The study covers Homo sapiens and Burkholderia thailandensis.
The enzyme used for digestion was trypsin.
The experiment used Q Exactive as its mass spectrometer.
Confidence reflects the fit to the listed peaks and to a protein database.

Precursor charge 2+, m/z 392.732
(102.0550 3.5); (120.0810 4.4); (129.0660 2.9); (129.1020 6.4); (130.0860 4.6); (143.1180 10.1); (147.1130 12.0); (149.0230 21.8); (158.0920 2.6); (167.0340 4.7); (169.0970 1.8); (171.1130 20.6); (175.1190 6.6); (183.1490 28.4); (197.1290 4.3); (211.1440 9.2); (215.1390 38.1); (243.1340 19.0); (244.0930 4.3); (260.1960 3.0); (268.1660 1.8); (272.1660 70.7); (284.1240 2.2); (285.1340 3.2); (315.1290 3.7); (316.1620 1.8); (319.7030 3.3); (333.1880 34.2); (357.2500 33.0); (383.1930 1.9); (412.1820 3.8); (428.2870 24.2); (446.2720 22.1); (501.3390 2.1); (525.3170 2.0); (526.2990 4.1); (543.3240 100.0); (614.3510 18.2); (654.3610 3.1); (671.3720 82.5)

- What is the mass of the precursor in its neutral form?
  783.449 Da, from (m/z − 1.00728) × 2.

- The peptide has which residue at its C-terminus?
  Residue: lysine (K).

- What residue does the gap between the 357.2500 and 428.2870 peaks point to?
  Here the gap is 71.0370, a match for alanine (A) with its residue mass of 71.0371.

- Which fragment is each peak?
  m/z 147.1130: y(1)+
m/z 260.1960: y(2)+
m/z 357.2500: y(3)+
m/z 428.2870: y(4)+
m/z 614.3510: y(6)+
m/z 671.3720: y(7)+
m/z 171.1130: b(2)+
m/z 129.1020: y(1)-H2O+
m/z 130.0860: y(1)-NH3+
m/z 143.1180: a(2)+
m/z 129.0660: GA internal
m/z 169.0970: AP internal
m/z 183.1490: PI-CO internal
m/z 211.1440: PI internal
m/z 244.0930: GAD internal
m/z 284.1240: DAP internal
m/z 315.1290: GADA internal

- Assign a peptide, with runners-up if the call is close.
  LGADAPIK (confident)

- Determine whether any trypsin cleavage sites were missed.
  None.

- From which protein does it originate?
  Thiol:disulfide interchange protein (C7S16_4102, A0AAW9CTA6, Burkholderia thailandensis), residues 40 to 47.

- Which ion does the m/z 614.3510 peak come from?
  m/z 614.3510 is assigned as y(6)+, that is, the last 6 residues (ADAPIK), charge 1+.

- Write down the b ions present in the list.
  b2.